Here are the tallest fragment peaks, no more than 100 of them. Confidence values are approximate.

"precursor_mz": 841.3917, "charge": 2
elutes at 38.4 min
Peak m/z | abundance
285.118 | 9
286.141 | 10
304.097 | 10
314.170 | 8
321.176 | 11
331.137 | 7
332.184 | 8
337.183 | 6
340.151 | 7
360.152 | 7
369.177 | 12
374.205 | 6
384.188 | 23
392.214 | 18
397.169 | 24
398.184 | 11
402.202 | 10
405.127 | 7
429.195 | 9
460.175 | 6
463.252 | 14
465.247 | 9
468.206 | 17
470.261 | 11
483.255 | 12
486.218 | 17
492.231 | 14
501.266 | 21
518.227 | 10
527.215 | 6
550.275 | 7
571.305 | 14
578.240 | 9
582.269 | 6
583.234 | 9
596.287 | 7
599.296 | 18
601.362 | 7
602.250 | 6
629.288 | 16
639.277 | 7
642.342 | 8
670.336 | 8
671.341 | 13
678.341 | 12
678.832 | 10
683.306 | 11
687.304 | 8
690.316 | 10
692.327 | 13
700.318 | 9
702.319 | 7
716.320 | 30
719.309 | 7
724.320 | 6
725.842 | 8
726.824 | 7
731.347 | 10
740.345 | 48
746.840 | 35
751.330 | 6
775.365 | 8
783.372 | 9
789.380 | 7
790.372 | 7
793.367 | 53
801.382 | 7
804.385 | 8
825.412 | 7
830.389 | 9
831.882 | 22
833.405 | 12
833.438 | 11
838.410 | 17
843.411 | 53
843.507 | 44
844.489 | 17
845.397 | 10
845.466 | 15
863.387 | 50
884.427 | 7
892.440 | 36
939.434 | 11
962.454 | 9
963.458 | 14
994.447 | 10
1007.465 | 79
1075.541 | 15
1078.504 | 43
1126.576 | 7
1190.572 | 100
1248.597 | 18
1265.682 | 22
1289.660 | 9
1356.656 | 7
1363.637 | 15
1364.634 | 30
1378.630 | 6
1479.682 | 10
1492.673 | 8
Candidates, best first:
* TTTGMDLVFSHESEK (0.99)
Modifications: none
Calculated mass: 1680.7665 Da
Stretches of unproven order: G4-D6, E12-K15
What each peak is:
863.39,y7
740.35,y13++
716.32,y6
629.29,y5
1075.54,y9
492.23,y4
731.35,y13-H2O++
1479.68,y13
304.10,GMD internal
286.14,b3-H2O
962.45,y8
702.32,b7-H2O
801.38,b8-H2O
1378.63,y12

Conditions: The material is from Arabidopsis thaliana. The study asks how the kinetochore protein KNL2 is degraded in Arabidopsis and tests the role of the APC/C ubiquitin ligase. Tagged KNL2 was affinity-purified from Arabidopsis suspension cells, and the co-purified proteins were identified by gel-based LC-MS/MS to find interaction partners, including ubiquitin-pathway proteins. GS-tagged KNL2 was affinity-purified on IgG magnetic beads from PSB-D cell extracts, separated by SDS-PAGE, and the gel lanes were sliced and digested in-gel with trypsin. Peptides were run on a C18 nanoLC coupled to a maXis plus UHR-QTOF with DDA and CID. Sample conditions: extract: IgG bead affinity purification, in-gel tryptic digest. Protein digestion was performed with trypsin. The instrument was maXis.